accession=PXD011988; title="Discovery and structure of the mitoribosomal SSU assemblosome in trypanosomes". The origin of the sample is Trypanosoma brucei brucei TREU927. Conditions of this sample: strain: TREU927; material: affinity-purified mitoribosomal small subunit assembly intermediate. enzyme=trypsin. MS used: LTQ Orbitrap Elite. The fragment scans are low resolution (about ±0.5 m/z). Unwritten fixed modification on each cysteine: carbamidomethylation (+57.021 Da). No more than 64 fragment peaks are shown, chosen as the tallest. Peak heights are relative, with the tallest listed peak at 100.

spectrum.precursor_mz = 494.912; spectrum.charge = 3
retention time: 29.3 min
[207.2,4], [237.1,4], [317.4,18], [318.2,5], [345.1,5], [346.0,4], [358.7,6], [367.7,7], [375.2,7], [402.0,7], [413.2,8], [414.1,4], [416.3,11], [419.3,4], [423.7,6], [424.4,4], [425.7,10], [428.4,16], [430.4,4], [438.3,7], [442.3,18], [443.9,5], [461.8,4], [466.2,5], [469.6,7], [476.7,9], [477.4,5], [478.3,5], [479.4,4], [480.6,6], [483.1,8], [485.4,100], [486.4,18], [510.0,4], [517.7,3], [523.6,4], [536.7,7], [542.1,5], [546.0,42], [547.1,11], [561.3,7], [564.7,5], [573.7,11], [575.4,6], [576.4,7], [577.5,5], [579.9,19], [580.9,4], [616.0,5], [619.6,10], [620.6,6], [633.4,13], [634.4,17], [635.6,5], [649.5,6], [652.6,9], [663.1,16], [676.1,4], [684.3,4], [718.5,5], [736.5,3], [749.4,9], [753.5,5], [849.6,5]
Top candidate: RYVDVTDPFNEK
P(correct): 0.90
Elemental formula: C66H99N17O22 | Monoisotopic mass: 1481.7151 Da | Intensity explained: 16% | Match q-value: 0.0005 | From protein: Uncharacterized protein (30M24.380, Q586P5) | Protein's organism: Trypanosoma brucei | Neutral mass: 1481.714 Da
Assignments:
[207.2,4] = ?, [237.1,4] = ?, [317.4,18] = b5^2, [318.2,5] = ?, [345.1,5] = ?, [346.0,4] = ?, [358.7,6] = ?, [367.7,7] = ?, [375.2,7] = ?, [402.0,7] = ?, [413.2,8] = ?, [414.1,4] = ?, [416.3,11] = b7-18^2, [419.3,4] = b3, [423.7,6] = ?, [424.4,4] = ?, [425.7,10] = y7^2 or b7^2, [428.4,16] = ?, [430.4,4] = ?, [438.3,7] = ?, [442.3,18] = ?, [443.9,5] = ?, [461.8,4] = ?, [466.2,5] = ?, [469.6,7] = ?, [476.7,9] = ?, [477.4,5] = ?, [478.3,5] = ?, [479.4,4] = ?, [480.6,6] = ?, [483.1,8] = ?, [485.4,100] = ?, [486.4,18] = ?, [510.0,4] = ?, [517.7,3] = ?, [523.6,4] = ?, [536.7,7] = ?, [542.1,5] = ?, [546.0,42] = ?, [547.1,11] = ?, [561.3,7] = ?, [564.7,5] = ?, [573.7,11] = ?, [575.4,6] = ?, [576.4,7] = ?, [577.5,5] = ?, [579.9,19] = ?, [580.9,4] = ?, [616.0,5] = ?, [619.6,10] = ?, [620.6,6] = ?, [633.4,13] = b5, [634.4,17] = y5, [635.6,5] = y5 13C, [649.5,6] = ?, [652.6,9] = ?, [663.1,16] = ?, [676.1,4] = ?, [684.3,4] = ?, [718.5,5] = ?, [736.5,3] = ?, [749.4,9] = y6, [753.5,5] = ?, [849.6,5] = b7